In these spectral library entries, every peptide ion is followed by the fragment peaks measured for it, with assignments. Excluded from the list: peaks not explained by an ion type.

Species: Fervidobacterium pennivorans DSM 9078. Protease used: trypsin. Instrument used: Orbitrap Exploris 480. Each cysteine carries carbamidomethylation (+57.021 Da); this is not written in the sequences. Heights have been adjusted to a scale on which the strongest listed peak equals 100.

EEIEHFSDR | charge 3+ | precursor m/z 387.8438
120.081 31 immonium F
158.092 9 y1-NH3
175.119 100 y1
239.113 5 int(EH-CO)
241.082 8 b2-H2O
249.098 16 int(EH-H2O)
267.108 10 int(EH)
285.133 3 int(HF)
290.146 22 y2
331.155 35 y5^2
377.177 20 y3
380.195 3 int(IEH)
395.677 12 y6^2
452.219 7 y7^2
507.737 8 y8-H2O^2
524.245 40 y4
790.348 6 y6
Assignment confidence: secure